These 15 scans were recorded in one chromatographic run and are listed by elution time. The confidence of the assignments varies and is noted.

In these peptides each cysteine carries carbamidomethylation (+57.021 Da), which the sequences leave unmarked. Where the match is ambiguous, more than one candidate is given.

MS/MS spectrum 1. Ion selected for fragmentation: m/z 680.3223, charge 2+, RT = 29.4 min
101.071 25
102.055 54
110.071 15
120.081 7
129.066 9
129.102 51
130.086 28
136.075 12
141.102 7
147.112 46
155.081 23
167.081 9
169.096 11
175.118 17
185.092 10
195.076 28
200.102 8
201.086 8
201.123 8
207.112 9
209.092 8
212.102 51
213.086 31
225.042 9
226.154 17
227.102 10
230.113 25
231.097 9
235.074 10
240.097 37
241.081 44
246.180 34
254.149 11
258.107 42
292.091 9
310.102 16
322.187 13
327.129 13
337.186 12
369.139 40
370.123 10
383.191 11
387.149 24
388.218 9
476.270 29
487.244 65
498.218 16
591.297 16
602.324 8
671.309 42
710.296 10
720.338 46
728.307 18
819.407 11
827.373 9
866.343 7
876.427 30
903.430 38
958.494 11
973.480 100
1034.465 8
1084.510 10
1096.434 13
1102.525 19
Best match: QEEPGVEDTEVK
Posterior probability: 90%
Could also be: none close
Molecular formula: C56H90N14O25
Precursor error: +7.3 ppm
Matched intensity: 70%
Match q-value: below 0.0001
Protein match: Trichohyalin-like (LOC115580185, A0A671TIU8)
Order taken from the database: Q1-E2, T9-E10
Ions assigned:
m/z 147.112: y1
m/z 246.180: y2
m/z 476.270: y4
m/z 591.297: y5
m/z 720.338: y6
m/z 819.407: y7
m/z 876.427: y8
m/z 973.480: y9
m/z 487.244: y9²⁺
m/z 1102.525: y10
m/z 258.107: b2
m/z 387.149: b3
m/z 129.102: y1-H2O
m/z 130.086: y1-NH3
m/z 1084.510: y10-H2O
m/z 240.097: b2-H2O
m/z 241.081: b2-NH3
m/z 369.139: b3-H2O
m/z 370.123: b3-NH3
m/z 866.343: b8-H2O
m/z 1096.434: b10-H2O
m/z 101.071: a1
m/z 230.113: a2
m/z 671.309: prec-H2O²⁺
m/z 155.081: PG internal
m/z 209.092: EP-H2O internal
m/z 213.086: TE-H2O internal
m/z 227.102: EP internal
m/z 231.097: TE internal
m/z 254.149: PGV internal
m/z 383.191: EPGV internal
m/z 498.218: PGVED internal
m/z 102.055: Imm-E

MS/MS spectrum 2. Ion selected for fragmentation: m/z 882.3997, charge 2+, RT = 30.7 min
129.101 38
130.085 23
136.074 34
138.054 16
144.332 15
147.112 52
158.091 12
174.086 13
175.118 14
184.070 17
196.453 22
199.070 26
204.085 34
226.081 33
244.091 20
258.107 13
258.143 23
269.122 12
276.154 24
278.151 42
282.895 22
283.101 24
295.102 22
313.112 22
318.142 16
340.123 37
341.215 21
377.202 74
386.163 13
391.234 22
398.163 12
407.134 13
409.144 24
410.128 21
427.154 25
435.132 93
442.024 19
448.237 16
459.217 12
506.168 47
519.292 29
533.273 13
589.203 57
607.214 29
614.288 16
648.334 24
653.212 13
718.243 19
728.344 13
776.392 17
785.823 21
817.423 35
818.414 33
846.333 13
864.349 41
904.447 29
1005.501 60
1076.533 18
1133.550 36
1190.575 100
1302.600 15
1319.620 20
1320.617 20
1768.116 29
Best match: ENGGSEGGATQQEQLMK
Posterior probability: 99%
Could also be: none close
Molecular formula: C69H114N22O30S
Precursor error: +3.2 ppm
Matched intensity: 40%
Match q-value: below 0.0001
Protein match: La ribonucleoprotein 6, translational regulator a (LARP6, A0A671XEV5)
Order taken from the database: E1-N2, G3-S5
Ions assigned:
m/z 147.112: y1
m/z 278.151: y2
m/z 391.234: y3
m/z 519.292: y4
m/z 648.334: y5
m/z 776.392: y6
m/z 904.447: y7
m/z 1005.501: y8
m/z 1076.533: y9
m/z 1133.550: y10
m/z 1190.575: y11
m/z 1319.620: y12
m/z 244.091: b2
m/z 129.101: y1-H2O
m/z 130.085: y1-NH3
m/z 1302.600: y12-NH3
m/z 226.081: b2-H2O
m/z 283.101: b3-H2O
m/z 340.123: b4-H2O
m/z 427.154: b5-H2O
m/z 386.163: QQE internal
m/z 1320.617: y12+i

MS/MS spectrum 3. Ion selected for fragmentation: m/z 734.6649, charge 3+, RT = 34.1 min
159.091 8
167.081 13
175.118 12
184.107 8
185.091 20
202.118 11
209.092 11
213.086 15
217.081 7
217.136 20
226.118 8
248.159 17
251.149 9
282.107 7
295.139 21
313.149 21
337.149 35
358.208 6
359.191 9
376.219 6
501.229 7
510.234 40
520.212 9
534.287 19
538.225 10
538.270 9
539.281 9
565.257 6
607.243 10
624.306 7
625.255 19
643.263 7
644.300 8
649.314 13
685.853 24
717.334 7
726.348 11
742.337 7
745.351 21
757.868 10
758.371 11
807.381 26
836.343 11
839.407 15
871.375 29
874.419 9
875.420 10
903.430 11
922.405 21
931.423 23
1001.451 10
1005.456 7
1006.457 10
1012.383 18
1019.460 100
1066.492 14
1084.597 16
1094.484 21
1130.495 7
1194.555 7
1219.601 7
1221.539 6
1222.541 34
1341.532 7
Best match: EPQSNSLDPSQPDGTDSGTAAK
Posterior probability: 90%
Could also be: none close
Molecular formula: C88H140N26O40
Precursor error: +0.4 ppm
Matched intensity: 43%
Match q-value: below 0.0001
Protein match: RNA helicase (IFIH1, A0A671Y2L6)
Order taken from the database: E1-S6, L7-D8, P9-Q11, G14-T15, S17-K22
Ions assigned:
m/z 534.287: y6
m/z 649.314: y7
m/z 807.381: y9
m/z 922.405: y10
m/z 1019.460: y11
m/z 510.234: y11²⁺
m/z 643.263: b6
m/z 871.375: b8
m/z 1001.451: y11-H2O
m/z 501.229: y11-H2O²⁺
m/z 1130.495: y12-NH3
m/z 565.257: y12-H2O²⁺
m/z 209.092: b2-H2O
m/z 337.149: b3-H2O
m/z 538.225: b5-H2O
m/z 625.255: b6-H2O
m/z 295.139: PQS-H2O internal
m/z 313.149: PQS internal
Probable second peptide in the scan: SRAEAETWYQTK/2 at m/z 735.35, with y2 248.159, y3 376.219, y4 539.281, b6 644.300, b8 931.423, b9 1094.484, b10 1222.541

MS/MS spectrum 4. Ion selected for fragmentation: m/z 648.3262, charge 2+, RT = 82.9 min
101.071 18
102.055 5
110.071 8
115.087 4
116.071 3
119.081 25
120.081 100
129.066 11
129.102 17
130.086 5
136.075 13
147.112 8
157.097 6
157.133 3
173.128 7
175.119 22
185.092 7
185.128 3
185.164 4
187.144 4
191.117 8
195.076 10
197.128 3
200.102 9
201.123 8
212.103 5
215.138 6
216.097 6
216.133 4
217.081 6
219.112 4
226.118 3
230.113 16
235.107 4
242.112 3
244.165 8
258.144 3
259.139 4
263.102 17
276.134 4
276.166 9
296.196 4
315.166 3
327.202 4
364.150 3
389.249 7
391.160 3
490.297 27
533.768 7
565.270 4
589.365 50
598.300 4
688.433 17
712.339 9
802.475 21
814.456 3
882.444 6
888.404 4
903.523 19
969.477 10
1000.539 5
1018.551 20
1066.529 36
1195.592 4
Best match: TQPSGLFFQDR
Posterior probability: 90%
Could also be: none close
Molecular formula: C58H86N16O18
Precursor error: +5.6 ppm
Matched intensity: 36%
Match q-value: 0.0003
Order taken from the database: T1-Q2, G5-L6, F8-D10
Ions assigned:
m/z 175.119: y1
m/z 565.270: y4
m/z 712.339: y5
m/z 882.444: y7
m/z 969.477: y8
m/z 1066.529: y9
m/z 533.768: y9²⁺
m/z 230.113: b2
m/z 212.103: b2-H2O
m/z 242.112: PSG internal
m/z 258.144: SGL internal
m/z 391.160: FQD internal
m/z 101.071: Imm-Q
m/z 120.081: Imm-F

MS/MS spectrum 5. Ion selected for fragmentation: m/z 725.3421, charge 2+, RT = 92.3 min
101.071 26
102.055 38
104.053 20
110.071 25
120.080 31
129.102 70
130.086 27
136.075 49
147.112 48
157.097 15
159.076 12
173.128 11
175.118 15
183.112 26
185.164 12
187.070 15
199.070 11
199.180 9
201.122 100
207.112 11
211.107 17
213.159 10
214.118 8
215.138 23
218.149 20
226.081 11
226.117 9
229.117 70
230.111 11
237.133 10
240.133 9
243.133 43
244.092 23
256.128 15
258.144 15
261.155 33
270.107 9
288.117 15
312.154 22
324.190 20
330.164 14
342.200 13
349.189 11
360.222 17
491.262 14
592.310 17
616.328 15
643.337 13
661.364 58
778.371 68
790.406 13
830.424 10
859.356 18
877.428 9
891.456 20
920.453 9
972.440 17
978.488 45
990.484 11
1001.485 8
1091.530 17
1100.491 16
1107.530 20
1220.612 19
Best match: GVTGEEVEEMIEK
Posterior probability: 90%
Could also be: none close
Molecular formula: C60H100N14O25S
Precursor error: -0.6 ppm
Matched intensity: 17%
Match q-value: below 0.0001
Protein match: Syntaxin 11b, tandem duplicate 2 (STX11, A0A671WKR8)
Order taken from the database: G1-V2, G4-E6, V7-E12
Ions assigned:
m/z 147.112: y1
m/z 877.428: y7
m/z 157.097: b2
m/z 258.144: b3
m/z 130.086: y1-NH3
m/z 240.133: b3-H2O
m/z 129.102: a2
m/z 102.055: Imm-E
m/z 104.053: Imm-M

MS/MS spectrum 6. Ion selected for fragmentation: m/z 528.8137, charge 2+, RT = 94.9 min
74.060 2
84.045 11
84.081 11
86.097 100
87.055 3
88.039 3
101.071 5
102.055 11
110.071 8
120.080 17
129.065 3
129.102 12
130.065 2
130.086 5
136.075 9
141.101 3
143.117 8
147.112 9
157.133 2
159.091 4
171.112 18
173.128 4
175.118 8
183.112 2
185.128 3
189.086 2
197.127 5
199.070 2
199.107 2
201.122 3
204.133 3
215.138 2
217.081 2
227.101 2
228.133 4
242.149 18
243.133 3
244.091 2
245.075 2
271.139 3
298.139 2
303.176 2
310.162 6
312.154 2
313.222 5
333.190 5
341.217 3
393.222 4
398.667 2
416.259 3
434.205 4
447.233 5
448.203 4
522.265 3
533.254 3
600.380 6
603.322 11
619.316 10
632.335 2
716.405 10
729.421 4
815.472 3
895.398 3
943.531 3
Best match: LGAVLGVNWK
Posterior probability: 99%
Could also be: none close
Molecular formula: C50H81N13O12
Precursor error: +0.1 ppm
Matched intensity: 58%
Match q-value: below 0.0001
Protein match: Caspase-1 (casp1, A8E0J8)
Order taken from the database: G6-V7
Ions assigned:
m/z 147.112: y1
m/z 333.190: y2
m/z 447.233: y3
m/z 603.322: y5
m/z 716.405: y6
m/z 815.472: y7
m/z 943.531: y9
m/z 171.112: b2
m/z 242.149: b3
m/z 341.217: b4
m/z 129.102: y1-H2O
m/z 130.086: y1-NH3
m/z 143.117: a2
m/z 313.222: a4
m/z 101.071: GA-CO internal
m/z 129.065: GA internal
m/z 228.133: GAV internal
m/z 271.139: GVN internal
m/z 84.081: Imm-K-NH3
m/z 86.097: Imm-L/I
m/z 87.055: Imm-N
m/z 159.091: Imm-W
Probable second peptide in the scan: AHDRDGSGVIGADELPEAFR/4 at m/z 528.76, with y1 175.118, y3 393.222, y4 522.265, y5 619.316, b9 895.398

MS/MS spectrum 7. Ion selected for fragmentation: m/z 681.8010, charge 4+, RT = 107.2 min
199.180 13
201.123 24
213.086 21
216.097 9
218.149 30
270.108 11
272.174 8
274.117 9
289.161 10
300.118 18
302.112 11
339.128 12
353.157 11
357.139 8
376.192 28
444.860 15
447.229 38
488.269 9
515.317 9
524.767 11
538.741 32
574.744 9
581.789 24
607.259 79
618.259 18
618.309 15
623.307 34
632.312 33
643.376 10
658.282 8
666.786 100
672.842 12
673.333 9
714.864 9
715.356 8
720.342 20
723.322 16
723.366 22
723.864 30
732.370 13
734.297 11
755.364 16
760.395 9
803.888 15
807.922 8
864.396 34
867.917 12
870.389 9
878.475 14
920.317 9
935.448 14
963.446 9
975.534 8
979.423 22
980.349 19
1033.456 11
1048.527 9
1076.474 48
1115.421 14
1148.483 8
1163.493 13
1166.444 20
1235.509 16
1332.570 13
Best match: MDKEETMDWILPSDYDHAEAEAK
Posterior probability: 99%
Could also be: none close
Molecular formula: C117H174N28O43S2
Precursor error: +0.7 ppm
Matched intensity: 33%
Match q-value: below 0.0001
Protein match: Calumenin a (CALU, A0A671UDV4)
Order taken from the database: M1-T6, M7-W9, A18-E21, A22-K23
Ions assigned:
m/z 218.149: y2
m/z 618.309: y6
m/z 755.364: y7
m/z 870.389: y8
m/z 1033.456: y9
m/z 1148.483: y10
m/z 574.744: y10²⁺
m/z 1235.509: y11
m/z 618.259: y11²⁺
m/z 1332.570: y12
m/z 666.786: y12²⁺
m/z 444.860: y12³⁺
m/z 723.322: y13²⁺
m/z 734.297: b6
m/z 1166.444: b9
m/z 201.123: y2-NH3
m/z 864.396: y15-NH3²⁺
m/z 300.118: PSD internal

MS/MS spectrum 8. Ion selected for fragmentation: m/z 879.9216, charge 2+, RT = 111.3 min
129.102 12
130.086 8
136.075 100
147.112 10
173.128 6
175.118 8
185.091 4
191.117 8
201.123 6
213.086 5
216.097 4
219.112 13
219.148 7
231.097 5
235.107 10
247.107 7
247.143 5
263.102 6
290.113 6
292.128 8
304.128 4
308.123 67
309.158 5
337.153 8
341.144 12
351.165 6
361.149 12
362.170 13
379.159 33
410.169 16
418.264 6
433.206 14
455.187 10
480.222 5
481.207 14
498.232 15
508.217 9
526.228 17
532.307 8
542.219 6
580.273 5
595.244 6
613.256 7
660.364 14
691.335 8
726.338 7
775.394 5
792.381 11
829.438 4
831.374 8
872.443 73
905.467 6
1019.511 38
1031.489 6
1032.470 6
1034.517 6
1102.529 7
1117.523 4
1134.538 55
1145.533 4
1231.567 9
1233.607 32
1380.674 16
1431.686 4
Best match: SGYAFVDFPDQNSAIK
Posterior probability: 99%
Could also be: none close
Molecular formula: C80H115N19O26
Precursor error: +1.5 ppm
Matched intensity: 78%
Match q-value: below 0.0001
Protein match: Insulin-like growth factor 2 mRNA binding protein 2a (IGF2BP2, A0A671Z1L5)
Order taken from the database: S1-Y3, S13-I15
Ions assigned:
m/z 147.112: y1
m/z 418.264: y4
m/z 532.307: y5
m/z 660.364: y6
m/z 775.394: y7
m/z 872.443: y8
m/z 1019.511: y9
m/z 1134.538: y10
m/z 1233.607: y11
m/z 1380.674: y12
m/z 308.123: b3
m/z 379.159: b4
m/z 526.228: b5
m/z 129.102: y1-H2O
m/z 130.086: y1-NH3
m/z 290.113: b3-H2O
m/z 361.149: b4-H2O
m/z 508.217: b5-H2O
m/z 351.165: a4
m/z 498.232: a5
m/z 185.091: PD-CO internal
m/z 191.117: AF-CO internal
m/z 213.086: PD internal
m/z 219.112: AF internal
m/z 219.148: FV-CO internal
m/z 235.107: YA internal
m/z 247.143: FV internal
m/z 263.102: DF internal
m/z 292.128: GYA internal
m/z 341.144: PDQ internal
m/z 362.170: FVD internal
m/z 433.206: AFVD internal
m/z 455.187: PDQN internal
m/z 542.219: PDQNS internal
m/z 613.256: PDQNSA internal
m/z 136.075: Imm-Y

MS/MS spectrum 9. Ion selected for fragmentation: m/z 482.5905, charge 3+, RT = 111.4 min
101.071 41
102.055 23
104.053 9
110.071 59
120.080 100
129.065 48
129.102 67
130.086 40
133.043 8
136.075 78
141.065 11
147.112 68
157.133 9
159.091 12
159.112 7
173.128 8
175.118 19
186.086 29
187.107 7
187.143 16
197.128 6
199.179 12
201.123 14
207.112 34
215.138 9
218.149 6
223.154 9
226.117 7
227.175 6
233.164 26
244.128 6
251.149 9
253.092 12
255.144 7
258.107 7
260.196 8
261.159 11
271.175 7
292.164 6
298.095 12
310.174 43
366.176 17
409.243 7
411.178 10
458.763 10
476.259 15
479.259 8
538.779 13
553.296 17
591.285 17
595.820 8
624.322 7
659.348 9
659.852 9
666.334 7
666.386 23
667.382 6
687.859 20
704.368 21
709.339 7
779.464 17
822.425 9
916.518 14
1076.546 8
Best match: AGGALCHILGSVYK
Posterior probability: 99%
Could also be: none close
Molecular formula: C64H104N18O18S
Precursor error: +0.0 ppm
Matched intensity: 60%
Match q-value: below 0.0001
Protein match: SWI/SNF related, matrix associated, actin dependent regulator of chromatin subfamily c member 2 (smarcc1a, A0A671UVZ3)
Order taken from the database: A4-L5, G10-S11
Ions assigned:
m/z 147.112: y1
m/z 310.174: y2
m/z 409.243: y3
m/z 553.296: y5
m/z 666.386: y6
m/z 779.464: y7
m/z 916.518: y8
m/z 458.763: y8²⁺
m/z 1076.546: y9
m/z 538.779: y9²⁺
m/z 659.348: y12²⁺
m/z 687.859: y13²⁺
m/z 129.065: b2
m/z 186.086: b3
m/z 129.102: y1-H2O
m/z 130.086: y1-NH3
m/z 292.164: y2-H2O
m/z 101.071: a2
m/z 159.112: SV-CO internal
m/z 187.107: SV internal
m/z 199.179: IL-CO internal
m/z 223.154: HI-CO internal
m/z 226.117: GSV-H2O internal
m/z 227.175: IL internal
m/z 244.128: GSV internal
m/z 251.149: HI internal
m/z 298.095: CH internal
m/z 411.178: LCH internal
m/z 110.071: Imm-H
m/z 133.043: Imm-C(cam)
m/z 136.075: Imm-Y
m/z 659.852: y12²⁺+i

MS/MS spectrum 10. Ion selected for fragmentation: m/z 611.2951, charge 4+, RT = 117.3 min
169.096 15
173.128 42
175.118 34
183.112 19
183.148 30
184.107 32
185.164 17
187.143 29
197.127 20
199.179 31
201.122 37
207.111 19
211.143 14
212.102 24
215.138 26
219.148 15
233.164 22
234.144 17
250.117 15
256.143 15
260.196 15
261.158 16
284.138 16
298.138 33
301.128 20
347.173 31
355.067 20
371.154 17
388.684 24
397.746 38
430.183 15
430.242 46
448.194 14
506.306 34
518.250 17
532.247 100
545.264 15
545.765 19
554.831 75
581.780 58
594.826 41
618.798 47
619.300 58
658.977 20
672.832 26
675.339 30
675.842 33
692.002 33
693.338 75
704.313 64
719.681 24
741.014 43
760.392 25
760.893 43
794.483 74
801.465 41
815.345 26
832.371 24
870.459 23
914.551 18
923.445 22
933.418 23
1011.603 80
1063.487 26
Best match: GRHQVDPSGEVLSFTQGGCPWK
Posterior probability: 90%
Could also be: none close
Molecular formula: C106H160N32O33S
Precursor error: -1.4 ppm
Matched intensity: 27%
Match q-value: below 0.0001
Protein match: Myg1 exonuclease (MYG1, A0A671Y9K1)
Order taken from the database: G1-D6, P7-E10, L12-F14, G17-C19, P20-K22
Ions assigned:
m/z 430.242: y3
m/z 704.313: y6
m/z 832.371: y7
m/z 933.418: y8
m/z 693.338: b6
m/z 347.173: b6²⁺
m/z 1063.487: b10
m/z 532.247: b10²⁺
m/z 581.780: b11²⁺
m/z 207.111: y3-NH3²⁺
m/z 815.345: y7-NH3
m/z 672.832: b13-H2O²⁺
m/z 371.154: PSGE internal

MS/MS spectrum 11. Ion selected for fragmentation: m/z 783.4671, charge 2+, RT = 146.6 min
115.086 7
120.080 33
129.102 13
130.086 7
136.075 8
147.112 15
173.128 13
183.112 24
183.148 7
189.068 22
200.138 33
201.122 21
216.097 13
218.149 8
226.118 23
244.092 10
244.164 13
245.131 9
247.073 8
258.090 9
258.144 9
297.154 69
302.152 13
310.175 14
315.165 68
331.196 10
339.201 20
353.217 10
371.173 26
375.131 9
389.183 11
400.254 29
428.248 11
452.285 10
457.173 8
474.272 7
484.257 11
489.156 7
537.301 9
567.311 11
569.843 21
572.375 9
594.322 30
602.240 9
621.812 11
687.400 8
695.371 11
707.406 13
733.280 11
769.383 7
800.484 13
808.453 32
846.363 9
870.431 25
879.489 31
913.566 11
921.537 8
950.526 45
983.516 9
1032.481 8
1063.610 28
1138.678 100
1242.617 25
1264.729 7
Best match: VTNIPQILDQLLAK
Posterior probability: 99%
Could also be: none close
Molecular formula: C71H124N18O21
Precursor error: +0.5 ppm
Matched intensity: 46%
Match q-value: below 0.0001
Protein match: PYD and CARD domain containing (LOC115567534, A0A671Y652)
Order taken from the database: V1-T2, P5-Q6, Q10-L12
Ions assigned:
m/z 147.112: y1
m/z 218.149: y2
m/z 572.375: y5
m/z 687.400: y6
m/z 800.484: y7
m/z 913.566: y8
m/z 1138.678: y10
m/z 569.843: y10²⁺
m/z 201.122: b2
m/z 315.165: b3
m/z 428.248: b4
m/z 129.102: y1-H2O
m/z 130.086: y1-NH3
m/z 200.138: y2-H2O
m/z 183.112: b2-H2O
m/z 297.154: b3-H2O
m/z 173.128: a2
m/z 400.254: a4
m/z 339.201: IPQ internal
m/z 452.285: IPQI internal
m/z 567.311: PQILD internal
m/z 695.371: PQILDQ internal
Probable second peptide in the scan: MGLSLLAATIGGGLYK/2 at m/z 782.94, with b2 189.068, b3 302.152, y2 310.175, b4 389.183, y5 537.301, y6 594.322, y7 707.406, y8 808.453, y9 879.489, y10 950.526, y11 1063.610

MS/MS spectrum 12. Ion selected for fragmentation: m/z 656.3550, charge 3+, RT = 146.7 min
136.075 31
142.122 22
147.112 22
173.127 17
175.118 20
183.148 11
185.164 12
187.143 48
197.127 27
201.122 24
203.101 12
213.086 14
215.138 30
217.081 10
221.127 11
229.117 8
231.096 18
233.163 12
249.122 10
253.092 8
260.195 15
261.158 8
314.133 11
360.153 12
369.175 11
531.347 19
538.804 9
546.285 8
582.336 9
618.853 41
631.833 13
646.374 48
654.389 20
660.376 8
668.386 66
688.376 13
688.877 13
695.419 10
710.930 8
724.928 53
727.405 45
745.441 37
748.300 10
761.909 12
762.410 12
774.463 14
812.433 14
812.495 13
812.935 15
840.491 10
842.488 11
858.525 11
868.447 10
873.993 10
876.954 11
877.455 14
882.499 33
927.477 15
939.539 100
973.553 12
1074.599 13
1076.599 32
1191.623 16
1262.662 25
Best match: ITETFIADHPFLFFIR
Posterior probability: 99%
Could also be: none close
Molecular formula: C97H139N21O23
Precursor error: +4.0 ppm
Matched intensity: 38%
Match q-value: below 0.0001
Protein match: Serpin B6 (LOC115569722, A0A671Z2S3)
Order taken from the database: F13-I15
Ions assigned:
m/z 175.118: y1
m/z 582.336: y4
m/z 695.419: y5
m/z 842.488: y6
m/z 939.539: y7
m/z 1076.599: y8
m/z 538.804: y8²⁺
m/z 1191.623: y9
m/z 1262.662: y10
m/z 631.833: y10²⁺
m/z 688.376: y11²⁺
m/z 761.909: y12²⁺
m/z 812.433: y13²⁺
m/z 876.954: y14²⁺
m/z 927.477: y15²⁺
m/z 215.138: b2
m/z 868.447: y14-NH3²⁺
m/z 197.127: b2-H2O
m/z 187.143: a2
m/z 688.877: y11²⁺+i
m/z 762.410: y12²⁺+i
m/z 812.935: y13²⁺+i
m/z 877.455: y14²⁺+i
Probable second peptide in the scan: KPITVQGLRDQVLVTDLVDASLLK/4 at m/z 656.14, with y1 147.112, y2 260.195, y5 531.347, y6 646.374, y7 745.441, y8 858.525, y9 973.553, y10 1074.599

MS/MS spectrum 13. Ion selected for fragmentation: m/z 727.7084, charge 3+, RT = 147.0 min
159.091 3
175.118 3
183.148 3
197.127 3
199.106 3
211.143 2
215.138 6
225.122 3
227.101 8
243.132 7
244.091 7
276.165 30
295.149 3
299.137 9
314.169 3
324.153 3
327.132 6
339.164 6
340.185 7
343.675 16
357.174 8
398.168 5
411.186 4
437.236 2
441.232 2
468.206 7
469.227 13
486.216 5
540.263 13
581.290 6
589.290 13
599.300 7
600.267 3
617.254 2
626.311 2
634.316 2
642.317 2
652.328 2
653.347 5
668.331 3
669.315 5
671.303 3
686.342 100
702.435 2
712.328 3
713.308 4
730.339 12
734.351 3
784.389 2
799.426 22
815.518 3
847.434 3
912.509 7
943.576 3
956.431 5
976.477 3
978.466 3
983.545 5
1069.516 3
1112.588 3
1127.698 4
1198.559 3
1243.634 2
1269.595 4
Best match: ELNELMPELEAILPPTDTR
Posterior probability: 99%
Could also be: none close
Molecular formula: C95H157N23O33S
Precursor error: -0.1 ppm
Matched intensity: 83%
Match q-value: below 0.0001
Protein match: Oxysterol-binding protein (LOC115575913, A0A671TXE6)
Order taken from the database: E1-L2, P7-E8, P15-D17
Ions assigned:
m/z 175.118: y1
m/z 276.165: y2
m/z 589.290: y5
m/z 295.149: y5²⁺
m/z 686.342: y6
m/z 343.675: y6²⁺
m/z 799.426: y7
m/z 912.509: y8
m/z 983.545: y9
m/z 1112.588: y10
m/z 243.132: b2
m/z 357.174: b3
m/z 486.216: b4
m/z 599.300: b5
m/z 730.339: b6
m/z 956.431: b8
m/z 1069.516: b9
m/z 1198.559: b10
m/z 1269.595: b11
m/z 668.331: y6-H2O
m/z 669.315: y6-NH3
m/z 225.122: b2-H2O
m/z 339.164: b3-H2O
m/z 468.206: b4-H2O
m/z 581.290: b5-H2O
m/z 712.328: b6-H2O
m/z 713.308: b6-NH3
m/z 215.138: a2
m/z 183.148: LP-CO internal
m/z 199.106: PT internal
m/z 211.143: LP internal
m/z 227.101: PE internal
m/z 244.091: NE internal
m/z 314.169: LEA internal
m/z 340.185: PEL internal
m/z 411.186: PPTD internal
m/z 469.227: PELE internal
m/z 540.263: PELEA internal
m/z 653.347: PELEAI internal

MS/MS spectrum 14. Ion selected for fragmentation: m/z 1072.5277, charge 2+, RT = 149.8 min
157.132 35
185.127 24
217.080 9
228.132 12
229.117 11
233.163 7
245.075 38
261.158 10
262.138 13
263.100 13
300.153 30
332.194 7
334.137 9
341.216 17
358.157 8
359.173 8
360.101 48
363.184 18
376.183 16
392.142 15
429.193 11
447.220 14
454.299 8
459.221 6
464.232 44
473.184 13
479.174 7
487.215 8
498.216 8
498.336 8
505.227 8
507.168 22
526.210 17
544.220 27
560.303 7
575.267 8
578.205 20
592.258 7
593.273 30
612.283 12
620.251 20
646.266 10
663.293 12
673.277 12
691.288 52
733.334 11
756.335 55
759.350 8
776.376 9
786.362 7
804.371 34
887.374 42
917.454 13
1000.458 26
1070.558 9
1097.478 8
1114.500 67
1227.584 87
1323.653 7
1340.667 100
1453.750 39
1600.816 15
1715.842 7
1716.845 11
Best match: ALDEDFIILNLMYETTDK
Posterior probability: 99%
Could also be: none close
Molecular formula: C96H150N20O33S
Precursor error: +0.6 ppm
Matched intensity: 86%
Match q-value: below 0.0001
Protein match: Anterior gradient 2 (AGR2, A0A671U4C8)
Order taken from the database: A1-L2, D17-K18
Ions assigned:
m/z 262.138: y2
m/z 363.184: y3
m/z 464.232: y4
m/z 593.273: y5
m/z 756.335: y6
m/z 887.374: y7
m/z 1000.458: y8
m/z 1114.500: y9
m/z 1227.584: y10
m/z 1340.667: y11
m/z 1453.750: y12
m/z 1600.816: y13
m/z 1715.842: y14
m/z 185.127: b2
m/z 300.153: b3
m/z 429.193: b4
m/z 544.220: b5
m/z 691.288: b6
m/z 804.371: b7
m/z 917.454: b8
m/z 575.267: y5-H2O
m/z 1097.478: y9-NH3
m/z 526.210: b5-H2O
m/z 673.277: b6-H2O
m/z 786.362: b7-H2O
m/z 157.132: a2
m/z 663.293: a6
m/z 776.376: a7
m/z 217.080: TD internal
m/z 228.132: LN internal
m/z 229.117: LD internal
m/z 233.163: FI-CO internal
m/z 245.075: DE internal
m/z 261.158: FI internal
m/z 263.100: DF internal
m/z 341.216: ILN internal
m/z 358.157: LDE internal
m/z 359.173: NLM internal
m/z 360.101: DED internal
m/z 376.183: DFI internal
m/z 392.142: EDF internal
m/z 454.299: IILN internal
m/z 473.184: LDED internal
m/z 505.227: EDFI internal
m/z 507.168: DEDF internal
m/z 1716.845: y14+i

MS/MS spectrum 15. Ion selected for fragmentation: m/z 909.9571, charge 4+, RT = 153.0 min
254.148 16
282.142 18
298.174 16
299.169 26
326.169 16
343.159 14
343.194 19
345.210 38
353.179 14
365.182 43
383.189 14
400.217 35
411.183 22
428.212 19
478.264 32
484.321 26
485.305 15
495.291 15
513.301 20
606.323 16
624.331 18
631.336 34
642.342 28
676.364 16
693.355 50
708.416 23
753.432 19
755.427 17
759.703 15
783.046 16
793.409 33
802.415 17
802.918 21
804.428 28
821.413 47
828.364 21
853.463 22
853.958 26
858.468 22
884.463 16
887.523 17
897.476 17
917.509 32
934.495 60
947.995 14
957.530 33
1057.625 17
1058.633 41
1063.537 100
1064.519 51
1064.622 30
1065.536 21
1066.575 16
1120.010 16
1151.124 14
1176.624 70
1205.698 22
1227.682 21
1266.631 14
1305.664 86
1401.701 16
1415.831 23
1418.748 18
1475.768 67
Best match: GAVDPSDSVPPTDSLLQHWDSTVTTLIQMSITPK
Posterior probability: 60%
Could also be: anything else (40%)
Ions assigned:
m/z 345.210: y3
m/z 676.364: y6
m/z 804.428: y7
m/z 917.509: y8
m/z 343.159: b4
m/z 828.364: b9

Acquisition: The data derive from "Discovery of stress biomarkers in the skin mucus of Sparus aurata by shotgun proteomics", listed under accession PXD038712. Source species: Sparus aurata. Sample conditions: material: skin mucus; treatment: hypoxia. Cleaved with trypsin. Mass spectrometer used: Q Exactive.